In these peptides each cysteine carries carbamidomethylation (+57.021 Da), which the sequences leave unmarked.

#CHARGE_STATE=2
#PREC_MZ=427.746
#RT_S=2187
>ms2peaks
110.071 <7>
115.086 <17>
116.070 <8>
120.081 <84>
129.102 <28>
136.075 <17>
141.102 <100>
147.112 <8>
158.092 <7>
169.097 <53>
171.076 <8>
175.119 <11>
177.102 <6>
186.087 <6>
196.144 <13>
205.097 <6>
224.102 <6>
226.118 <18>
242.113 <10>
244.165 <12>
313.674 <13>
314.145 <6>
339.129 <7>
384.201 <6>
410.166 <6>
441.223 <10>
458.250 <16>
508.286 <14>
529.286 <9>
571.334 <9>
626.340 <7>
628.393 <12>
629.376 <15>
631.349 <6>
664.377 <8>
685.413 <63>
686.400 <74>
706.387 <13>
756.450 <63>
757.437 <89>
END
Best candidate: PAGPFRIP
Match confidence: 98%
Could also be: none in contention
Modified residues: none; Formula: C41H63N11O9; Calculated mass: 853.4810 Da; Explained intensity: 55%; Bonds covered: 5 of 7; Residues the ladder does not order: P4-R6
Interpreted peaks: a2 141.102 | y7 757.437 | imm(F) 120.081 | y6 686.400 | b2 169.097 | b3 226.118 | internal-GPFR 458.250 | y5 629.376 | b6++ 313.674 | y1 116.070 | b6 626.340

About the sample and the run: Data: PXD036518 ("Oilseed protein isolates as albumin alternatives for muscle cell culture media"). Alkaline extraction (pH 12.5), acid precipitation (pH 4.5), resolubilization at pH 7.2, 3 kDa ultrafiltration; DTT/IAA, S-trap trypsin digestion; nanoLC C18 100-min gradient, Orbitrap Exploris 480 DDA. Recorded for this sample: organism: Brassica napus; material: rapeseed protein isolate; extract: alkaline extraction, acid precipitation, soluble at pH 7.2, ultrafiltration 3 kDa. The protease here was trypsin. Instrument used: Orbitrap Exploris 480. Fragmentation used: HCD.